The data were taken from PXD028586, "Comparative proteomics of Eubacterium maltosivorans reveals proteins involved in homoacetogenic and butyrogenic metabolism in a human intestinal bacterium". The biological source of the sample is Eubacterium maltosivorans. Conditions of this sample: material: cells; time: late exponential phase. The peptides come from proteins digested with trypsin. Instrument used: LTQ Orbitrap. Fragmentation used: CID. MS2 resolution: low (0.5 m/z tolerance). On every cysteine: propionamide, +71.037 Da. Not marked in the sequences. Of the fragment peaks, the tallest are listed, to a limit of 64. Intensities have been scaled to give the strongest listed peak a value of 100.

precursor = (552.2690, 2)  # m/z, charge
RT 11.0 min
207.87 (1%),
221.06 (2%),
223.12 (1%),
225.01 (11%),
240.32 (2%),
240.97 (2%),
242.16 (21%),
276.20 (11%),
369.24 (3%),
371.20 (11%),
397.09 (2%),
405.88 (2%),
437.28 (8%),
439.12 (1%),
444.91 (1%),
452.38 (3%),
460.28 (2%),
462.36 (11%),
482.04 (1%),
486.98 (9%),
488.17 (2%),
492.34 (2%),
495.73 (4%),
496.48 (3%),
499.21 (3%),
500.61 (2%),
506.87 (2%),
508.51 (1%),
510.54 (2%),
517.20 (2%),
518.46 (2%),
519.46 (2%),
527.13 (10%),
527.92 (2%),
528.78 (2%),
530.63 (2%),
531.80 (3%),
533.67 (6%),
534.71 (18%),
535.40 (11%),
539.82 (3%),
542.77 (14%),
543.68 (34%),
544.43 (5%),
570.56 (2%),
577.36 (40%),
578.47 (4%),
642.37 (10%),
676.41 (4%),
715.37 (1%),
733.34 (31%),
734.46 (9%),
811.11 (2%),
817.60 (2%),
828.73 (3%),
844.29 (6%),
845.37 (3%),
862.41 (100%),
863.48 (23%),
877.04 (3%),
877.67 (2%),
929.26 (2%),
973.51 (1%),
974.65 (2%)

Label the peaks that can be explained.
225.01 b2-NH3+; 242.16 b2+; 276.20 y2+; 371.20 b3+; 462.36 y4+; 486.98 y9-H2O++; 495.73 y9++; 543.68 prec-H2O++; 577.36 y5+; 578.47 y5+ M+1; 642.37 b6+; 676.41 y6+; 733.34 y7+; 734.46 y7+ M+1; 862.41 y8+; 863.48 y8+ M+1

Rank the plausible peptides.
LQEGVDGETR (confidence 99%)

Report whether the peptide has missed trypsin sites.
Missed sites: 0.

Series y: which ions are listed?
y2, y4, y5, y6, y7, y8 and y9.